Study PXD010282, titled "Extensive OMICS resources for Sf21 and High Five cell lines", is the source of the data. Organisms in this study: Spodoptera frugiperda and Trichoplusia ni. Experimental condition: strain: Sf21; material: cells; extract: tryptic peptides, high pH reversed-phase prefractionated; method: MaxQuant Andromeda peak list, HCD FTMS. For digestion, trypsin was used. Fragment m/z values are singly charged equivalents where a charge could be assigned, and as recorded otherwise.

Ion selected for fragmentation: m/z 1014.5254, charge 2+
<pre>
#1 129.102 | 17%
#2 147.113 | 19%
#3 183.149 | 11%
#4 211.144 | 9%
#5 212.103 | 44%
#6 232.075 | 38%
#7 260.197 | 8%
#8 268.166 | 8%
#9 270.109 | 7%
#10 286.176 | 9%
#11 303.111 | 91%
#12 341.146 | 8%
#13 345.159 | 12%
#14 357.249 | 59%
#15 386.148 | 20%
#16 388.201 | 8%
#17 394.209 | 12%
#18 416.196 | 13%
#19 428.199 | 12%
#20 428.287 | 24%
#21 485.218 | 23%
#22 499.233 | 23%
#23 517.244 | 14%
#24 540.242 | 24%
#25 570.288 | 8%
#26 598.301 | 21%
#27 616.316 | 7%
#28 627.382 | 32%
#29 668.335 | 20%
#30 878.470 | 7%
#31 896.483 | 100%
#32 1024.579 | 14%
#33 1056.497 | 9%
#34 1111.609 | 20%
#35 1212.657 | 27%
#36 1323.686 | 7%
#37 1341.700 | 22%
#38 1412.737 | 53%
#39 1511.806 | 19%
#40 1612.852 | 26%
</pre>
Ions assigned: y1+ (147.113), y2+ (260.197), y3+ (357.249), y4+ (428.287), y6+ (627.382), y9+ (896.483), y10+ (1024.579), y11+ (1111.609), y12+ (1212.657), y13+ (1341.700), y14+ (1412.737), y15+ (1511.806), y16+ (1612.852), b2+ (232.075), b3+ (303.111), b4+ (416.196), b5+ (517.244), b6+ (616.316), y1-H2O+ (129.102), y9-H2O+ (878.470), y13-H2O+ (1323.686), b5-H2O+ (499.233), b6-H2O+ (598.301), a4+ (388.201), internal PL-CO (183.149), internal PL (211.144), internal ALT-H2O (268.166), internal PGD (270.109), internal ALT (286.176), internal PGDA (341.146), internal C(+57.02)AL (345.159), internal PGDAQA (540.242)
Candidate: AC(+57.02)ALTVAETSKPGDAQAPLK (0.99)
Precursor error: +0.2 ppm | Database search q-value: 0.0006 | Protein: Succinate dehydrogenase [ubiquinone] flavoprotein subunit, mitochondrial (LOC118271964, A0A9R0D881) | Residues: 458-477 | Organism: Spodoptera frugiperda | Neutral mass: 2027.036 Da | Residues whose order the peaks leave open: A1-C2, P12-D14, A15-Q16